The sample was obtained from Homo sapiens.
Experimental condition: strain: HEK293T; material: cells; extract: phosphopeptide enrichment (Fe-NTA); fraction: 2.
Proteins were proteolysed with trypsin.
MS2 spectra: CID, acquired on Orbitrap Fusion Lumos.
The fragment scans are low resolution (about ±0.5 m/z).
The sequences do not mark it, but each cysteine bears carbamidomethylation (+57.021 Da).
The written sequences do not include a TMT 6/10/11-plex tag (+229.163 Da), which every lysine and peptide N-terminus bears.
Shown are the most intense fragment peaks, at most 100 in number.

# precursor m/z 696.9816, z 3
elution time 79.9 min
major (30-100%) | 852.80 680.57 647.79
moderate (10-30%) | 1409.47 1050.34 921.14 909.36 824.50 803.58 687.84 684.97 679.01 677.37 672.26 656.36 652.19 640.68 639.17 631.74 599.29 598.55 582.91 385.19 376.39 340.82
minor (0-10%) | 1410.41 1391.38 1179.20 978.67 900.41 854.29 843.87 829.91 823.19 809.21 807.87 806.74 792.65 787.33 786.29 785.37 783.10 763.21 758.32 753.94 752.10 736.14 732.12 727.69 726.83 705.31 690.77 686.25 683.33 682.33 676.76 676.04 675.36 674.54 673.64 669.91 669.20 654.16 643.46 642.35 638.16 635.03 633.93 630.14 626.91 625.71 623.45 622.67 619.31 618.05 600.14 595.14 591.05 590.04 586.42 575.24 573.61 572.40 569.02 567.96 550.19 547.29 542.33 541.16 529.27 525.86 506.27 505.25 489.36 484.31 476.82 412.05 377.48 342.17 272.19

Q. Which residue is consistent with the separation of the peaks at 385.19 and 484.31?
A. The residue mass of valine (V) is 99.07, which matches the gap of 99.12.

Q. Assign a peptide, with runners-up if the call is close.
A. S(ph)ES(ph)DLEETEPVVIPR
How sure: almost certain, 99%

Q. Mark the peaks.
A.
- 680.57: y6
- 852.80: b12(2+)
- 631.74: b8-H2O(2+)
- 340.82: y6(2+)
- 1050.34: b6
- 909.36: b13(2+) or b14-H3PO4(2+)
- 385.19: y3
- 640.68: b8(2+)
- 656.36: b9-H3PO4(2+)
- 803.58: b11(2+) or b12-H3PO4(2+)
- 921.14: b5
- 1409.47: b9
- 484.31: y4
- 272.19: y2
- 1410.41: b9 iso1
- 595.14: b3-H3PO4

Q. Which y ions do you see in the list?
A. y2, y3, y4 and y6.

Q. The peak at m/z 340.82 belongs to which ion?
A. mz=340.82; ion=y6(2+); description=the last 6 residues (PVVIPR), charge 2+

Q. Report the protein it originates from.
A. DNA topoisomerase 2-beta (TOP2B, Q02880), residues 1342 to 1356.